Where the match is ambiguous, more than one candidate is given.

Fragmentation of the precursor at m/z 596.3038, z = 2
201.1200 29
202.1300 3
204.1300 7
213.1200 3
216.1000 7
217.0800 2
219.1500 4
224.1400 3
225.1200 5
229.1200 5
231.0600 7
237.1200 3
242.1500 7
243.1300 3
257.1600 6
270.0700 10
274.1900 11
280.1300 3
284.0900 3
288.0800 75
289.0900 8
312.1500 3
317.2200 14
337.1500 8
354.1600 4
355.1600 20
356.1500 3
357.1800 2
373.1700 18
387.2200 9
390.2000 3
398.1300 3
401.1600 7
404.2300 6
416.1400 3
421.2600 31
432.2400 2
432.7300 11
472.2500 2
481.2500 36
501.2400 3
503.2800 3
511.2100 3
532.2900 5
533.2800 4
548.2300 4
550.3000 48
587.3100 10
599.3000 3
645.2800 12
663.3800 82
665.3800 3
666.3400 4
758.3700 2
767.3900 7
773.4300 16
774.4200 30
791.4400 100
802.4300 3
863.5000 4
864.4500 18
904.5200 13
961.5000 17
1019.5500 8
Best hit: GDDIQLEFVR, 99%
PTMs: none; Chemical formula: C52H82N14O18; Theoretical neutral mass: 1190.5932 Da; Error: -0.1 ppm; Bonds covered: 7 of 9; Observed mass: 1190.593 Da
Ions assigned: 229.1200 [int DI] | 231.0600 [int DD] | 242.1500 [int IQ] | 257.1600 [y(2)-NH3] | 270.0700 [b(3)-H2O] | 274.1900 [y(2)] | 288.0800 [b(3)] | 373.1700 [a(4)] | 387.2200 [y(6)-H2O 2+] | 390.2000 [int LEF] | 401.1600 [b(4)] | 404.2300 [y(3)-NH3] | 421.2600 [y(3)] | 511.2100 [b(5)-H2O] | 532.2900 [y(4)-H2O] | 533.2800 [y(4)-NH3] | 550.3000 [y(4)] | 587.3100 [precursor-H2O 2+] | 663.3800 [y(5)] | 773.4300 [y(6)-H2O] | 774.4200 [y(6)-NH3] | 791.4400 [y(6)] | 904.5200 [y(7)] | 1019.5500 [y(8)]

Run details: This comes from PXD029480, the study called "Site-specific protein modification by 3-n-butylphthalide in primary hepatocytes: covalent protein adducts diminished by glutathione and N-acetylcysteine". Sample origin: Rattus norvegicus. Primary rat hepatocyte proteins digested and analysed by LC-MS/MS on a Q Exactive HF-X to identify 3-OH-NBP-modified Cys, Lys and Ser sites. The peptides result from digestion with trypsin. The mass spectrometer used for acquisition was Q Exactive HF-X.